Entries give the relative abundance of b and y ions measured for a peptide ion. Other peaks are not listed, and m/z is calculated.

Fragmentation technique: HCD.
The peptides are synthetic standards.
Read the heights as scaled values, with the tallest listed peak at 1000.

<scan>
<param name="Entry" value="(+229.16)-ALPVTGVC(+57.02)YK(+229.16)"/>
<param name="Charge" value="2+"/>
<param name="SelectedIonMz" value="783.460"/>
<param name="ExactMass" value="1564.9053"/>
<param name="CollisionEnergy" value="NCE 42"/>
<mz>1152.628 1055.576 956.507 867.550 855.460 798.438 768.482 711.460 699.370 610.413 539.339 511.344 414.291 376.276 301.207</mz>
<intensity>60 10 70 10 50 20 30 20 130 40 100 40 400 170 1000</intensity>
<ion>"y8" "y7" "y6" "b7" "y5" "y4" "b6" "b5" "y3" "b4" "y2" "b3" "b2" "y1" "b1"</ion>
</scan>

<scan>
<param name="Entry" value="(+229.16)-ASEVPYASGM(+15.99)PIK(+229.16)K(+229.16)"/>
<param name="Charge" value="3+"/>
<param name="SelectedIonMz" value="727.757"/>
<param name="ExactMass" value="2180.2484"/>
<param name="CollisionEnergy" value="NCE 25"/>
<mz>1238.592 1091.557 1034.536 947.504 943.670 941.031 903.497 876.466 832.994 783.460 733.534 653.402 617.883 616.350 574.367 517.282 472.339 376.276 367.270 301.207</mz>
<intensity>230 130 110 150 490 320 230 100 250 980 130 110 240 920 120 370 1000 220 80 230</intensity>
<ion>"b10" "b9" "b8" "b7" "y4" "y13^2" "b13^2" "b6" "y11^2" "y10^2" "y2" "y8^2" "y7^2" "b4" "y6^2" "b3" "y4^2" "y1" "y2^2" "b1"</ion>
</scan>

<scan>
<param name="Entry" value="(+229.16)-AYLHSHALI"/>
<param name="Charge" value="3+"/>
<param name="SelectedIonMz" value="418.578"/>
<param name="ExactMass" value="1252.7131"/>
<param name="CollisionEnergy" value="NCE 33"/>
<mz>801.446 714.414 577.355 561.817 505.274 469.756 464.271 401.226 357.710 301.207 245.186 132.102</mz>
<intensity>350 300 310 40 800 1000 230 180 140 70 100 290</intensity>
<ion>"b5" "b4" "b3" "b8^2" "b7^2" "b6^2" "b2" "b5^2" "b4^2" "b1" "y2" "y1"</ion>
</scan>

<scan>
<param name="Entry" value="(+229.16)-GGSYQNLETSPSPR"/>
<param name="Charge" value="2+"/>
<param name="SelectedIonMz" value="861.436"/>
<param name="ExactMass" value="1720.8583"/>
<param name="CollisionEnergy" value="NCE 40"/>
<mz>1078.537 949.494 836.410 773.379 722.367 644.336 594.308 543.289 456.257 431.245 359.204 344.213 287.192 272.172 175.119</mz>
<intensity>300 233 1000 200 633 567 533 300 533 633 100 333 400 600 333</intensity>
<ion>"b8" "b7" "b6" "y7" "b5" "y6" "b4" "y5" "y4" "b3" "y3" "b2" "b1" "y2" "y1"</ion>
</scan>

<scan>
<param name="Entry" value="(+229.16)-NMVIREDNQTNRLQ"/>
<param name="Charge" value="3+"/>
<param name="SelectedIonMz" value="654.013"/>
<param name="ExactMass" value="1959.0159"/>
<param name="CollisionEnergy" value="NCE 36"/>
<mz>1117.523 988.481 873.454 808.912 772.888 759.411 743.392 715.867 693.858 687.406 665.343 637.316 631.352 601.313 574.322 544.292 530.305 486.779 475.254 422.257 416.262 344.213 260.160 147.076</mz>
<intensity>80 80 500 90 170 110 50 100 80 210 200 30 160 160 560 1000 80 70 310 140 80 210 40 180</intensity>
<ion>"y9" "y8" "y7" "y13^2" "b11^2" "y6" "y12^2" "b10^2" "y11^2" "b4" "b9^2" "y10^2" "y5" "b8^2" "b3" "b7^2" "y4" "b6^2" "b2" "b5^2" "y3" "b1" "y2" "y1"</ion>
</scan>

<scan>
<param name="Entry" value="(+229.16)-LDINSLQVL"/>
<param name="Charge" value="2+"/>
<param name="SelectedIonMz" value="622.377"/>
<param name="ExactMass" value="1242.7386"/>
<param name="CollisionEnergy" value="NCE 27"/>
<mz>1112.651 1013.583 885.524 772.440 685.408 571.365 458.281 359.229 343.254 231.170 132.102</mz>
<intensity>30 1000 690 860 260 80 40 110 20 510 90</intensity>
<ion>"b8" "b7" "b6" "b5" "b4" "b3" "b2" "y3" "b1" "y2" "y1"</ion>
</scan>

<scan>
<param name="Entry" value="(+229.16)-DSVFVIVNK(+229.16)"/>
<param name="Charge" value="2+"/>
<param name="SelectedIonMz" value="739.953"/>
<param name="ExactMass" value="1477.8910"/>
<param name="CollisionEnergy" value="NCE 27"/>
<mz>1134.708 1103.630 989.587 948.608 890.518 801.540 777.434 702.471 678.366 589.387 531.298 490.319 432.229 376.276 345.197</mz>
<intensity>20 20 170 330 310 270 570 650 560 1000 630 980 500 560 830</intensity>
<ion>"y8" "b8" "b7" "y6" "b6" "y5" "b5" "y4" "b4" "y3" "b3" "y2" "b2" "y1" "b1"</ion>
</scan>

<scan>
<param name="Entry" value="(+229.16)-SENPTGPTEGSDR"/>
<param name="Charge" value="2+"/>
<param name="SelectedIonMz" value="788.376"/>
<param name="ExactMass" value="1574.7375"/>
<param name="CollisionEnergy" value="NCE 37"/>
<mz>1401.633 1286.606 1259.550 1199.574 1142.553 1130.507 1016.464 1013.510 919.412 818.364 815.410 761.342 758.388 664.290 657.341 563.242 560.288 446.245 434.199 377.178 317.202 290.146 175.119</mz>
<intensity>300 30 160 50 200 430 890 90 150 290 370 170 390 40 120 70 1000 640 600 30 290 40 970</intensity>
<ion>"b12" "b11" "y12" "b10" "b9" "y11" "y10" "b8" "y9" "y8" "b6" "y7" "b5" "y6" "b4" "y5" "b3" "b2" "y4" "y3" "b1" "y2" "y1"</ion>
</scan>

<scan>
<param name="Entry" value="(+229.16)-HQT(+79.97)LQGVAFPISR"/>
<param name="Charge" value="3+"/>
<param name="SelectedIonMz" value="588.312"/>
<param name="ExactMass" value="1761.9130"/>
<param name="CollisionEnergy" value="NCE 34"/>
<mz>974.542 917.444 846.483 789.462 690.393 619.356 572.789 544.317 537.271 495.288 487.737 472.288 459.226 395.197 375.235 367.229 338.654 310.182 262.151 248.147 236.648 175.119</mz>
<intensity>200 30 780 170 1000 500 40 40 50 220 310 880 300 30 60 310 270 70 70 70 230 180</intensity>
<ion>"y9" "b5" "y8" "y7" "y6" "y5" "b8^2" "y10^2" "b7^2" "b2" "b6^2" "y4" "b5^2" "b4^2" "y3" "b1" "b3^2" "y5^2" "y2" "b2^2" "y4^2" "y1"</ion>
</scan>

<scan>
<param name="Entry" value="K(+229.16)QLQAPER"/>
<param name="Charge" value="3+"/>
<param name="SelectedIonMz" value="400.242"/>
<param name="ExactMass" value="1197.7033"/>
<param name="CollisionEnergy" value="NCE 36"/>
<mz>713.394 600.310 599.408 486.324 472.251 401.214 304.162 175.119</mz>
<intensity>200 350 120 940 490 430 110 1000</intensity>
<ion>"y6" "y5" "b3" "b2" "y4" "y3" "y2" "y1"</ion>
</scan>

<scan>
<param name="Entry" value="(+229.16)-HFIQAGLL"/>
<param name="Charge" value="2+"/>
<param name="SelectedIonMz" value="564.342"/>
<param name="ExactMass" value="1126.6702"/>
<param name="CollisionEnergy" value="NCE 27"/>
<mz>996.583 883.499 826.477 755.440 627.382 514.298 501.303 498.795 442.253 413.742 378.224 373.245 367.229 302.207 245.186 132.102</mz>
<intensity>20 190 60 100 120 40 20 110 1000 190 230 20 20 10 70 20</intensity>
<ion>"b7" "b6" "b5" "b4" "b3" "b2" "y5" "b7^2" "b6^2" "b5^2" "b4^2" "y4" "b1" "y3" "y2" "y1"</ion>
</scan>